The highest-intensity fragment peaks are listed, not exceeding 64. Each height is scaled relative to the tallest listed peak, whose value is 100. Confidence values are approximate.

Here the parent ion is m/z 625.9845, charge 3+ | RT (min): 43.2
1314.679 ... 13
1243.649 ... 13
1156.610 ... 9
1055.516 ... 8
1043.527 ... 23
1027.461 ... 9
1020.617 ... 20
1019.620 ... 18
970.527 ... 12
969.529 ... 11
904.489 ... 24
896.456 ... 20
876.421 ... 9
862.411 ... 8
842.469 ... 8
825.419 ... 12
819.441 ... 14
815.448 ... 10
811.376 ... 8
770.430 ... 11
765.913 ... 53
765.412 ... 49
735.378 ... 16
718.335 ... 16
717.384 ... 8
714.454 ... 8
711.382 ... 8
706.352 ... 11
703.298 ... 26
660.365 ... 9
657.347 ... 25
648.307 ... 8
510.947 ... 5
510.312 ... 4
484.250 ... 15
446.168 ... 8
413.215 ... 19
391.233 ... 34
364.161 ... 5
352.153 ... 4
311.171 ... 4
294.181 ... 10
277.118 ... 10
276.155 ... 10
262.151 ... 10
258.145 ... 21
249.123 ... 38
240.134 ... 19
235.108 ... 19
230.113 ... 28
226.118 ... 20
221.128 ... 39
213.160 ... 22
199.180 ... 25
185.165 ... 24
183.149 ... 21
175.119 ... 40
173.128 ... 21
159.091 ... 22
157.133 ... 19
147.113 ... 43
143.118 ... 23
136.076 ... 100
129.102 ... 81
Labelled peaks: 147.11 y1 +K, 276.16 y2 +E, 413.22 y3 +H, 484.25 y4 +A, 711.38 y6 +NL, 825.42 y7 +N, 896.46 y8 +A, 1043.53 y9 +F, 1156.61 y10 +L, 1243.65 y11 +S, 1314.68 y12 +A, 258.15 y2-H2O, 703.30 b8-NH3, 129.10 a2, 230.11 int AAS, 136.08 imm Y
Match: VGGNYAASLFANNLAHEK [firm]
Mods: none | Formula: C83H126N24O26 | Calculated mass: 1874.9275 Da | Mass error: +2.2 ppm | Bond coverage: 11 of 17

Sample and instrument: Proteins were proteolysed with trypsin. Data were collected on Q Exactive HF.